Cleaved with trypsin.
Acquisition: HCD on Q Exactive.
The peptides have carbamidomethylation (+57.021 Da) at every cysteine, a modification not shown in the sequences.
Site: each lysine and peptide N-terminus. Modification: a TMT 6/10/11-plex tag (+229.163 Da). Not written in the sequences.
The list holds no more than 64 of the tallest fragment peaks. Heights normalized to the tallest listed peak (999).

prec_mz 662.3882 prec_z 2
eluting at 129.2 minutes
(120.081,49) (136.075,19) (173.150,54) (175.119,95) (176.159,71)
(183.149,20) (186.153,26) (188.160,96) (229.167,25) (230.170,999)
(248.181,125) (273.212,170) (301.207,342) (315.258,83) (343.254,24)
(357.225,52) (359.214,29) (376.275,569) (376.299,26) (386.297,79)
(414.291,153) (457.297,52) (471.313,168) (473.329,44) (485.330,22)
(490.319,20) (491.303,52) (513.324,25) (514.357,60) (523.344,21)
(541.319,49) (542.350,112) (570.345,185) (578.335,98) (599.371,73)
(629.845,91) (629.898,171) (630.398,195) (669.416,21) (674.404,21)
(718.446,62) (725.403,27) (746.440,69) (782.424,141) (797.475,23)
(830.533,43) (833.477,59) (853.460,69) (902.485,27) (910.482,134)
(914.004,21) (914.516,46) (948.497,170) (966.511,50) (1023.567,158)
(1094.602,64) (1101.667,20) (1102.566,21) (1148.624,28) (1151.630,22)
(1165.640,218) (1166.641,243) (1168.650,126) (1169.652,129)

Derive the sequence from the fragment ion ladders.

With a charge of 2+, the precursor at m/z 662.3882 amounts to 1322.762 Da as a neutral molecule.

y ladder, starting at 19.018 for water plus a proton, read from the C-terminus:
y1 376.275: +357.257 = K(+229.16)
y2 491.303: +115.028 = D
y3 578.335: +87.032 = S
y4 725.403: +147.068 = F
y5 782.424: +57.021 = G
y6 853.460: +71.036 = A
y7 910.482: +57.022 = G
y8 1023.567: +113.085 = L/I
From the last y ion to the intact peptide (MH+): 300.20 = A with the terminal +229.16

With a proton (1.007) as the starting point, the b ladder from the N-terminus reads:
b1 301.207: +300.200 = A with the terminal +229.16
b2 414.291: +113.084 = L/I
b3 471.313: +57.022 = G
b4 542.350: +71.037 = A
b5 599.371: +57.021 = G
b6 746.440: +147.069 = F
b7 833.477: +87.037 = S
b8 948.497: +115.020 = D
Beyond the last b ion, up to the whole peptide (MH+, less water): 357.26 = K(+229.16)

The matched peptide is ALGAGFSDK, calculated mass 1322.760 Da. These steps cannot tell L from I.

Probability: 0.99
Peak identities: {"120.081": "Imm-F", "230.170": "whole tag", "273.212": "a1", "301.207": "b1", "376.275": "y1", "386.297": "a2", "414.291": "b2", "471.313": "b3", "491.303": "y2", "514.357": "a4", "542.350": "b4", "578.335": "y3", "599.371": "b5", "718.446": "a6", "725.403": "y4", "746.440": "b6", "782.424": "y5", "833.477": "b7", "853.460": "y6", "910.482": "y7", "948.497": "b8", "1023.567": "y8"}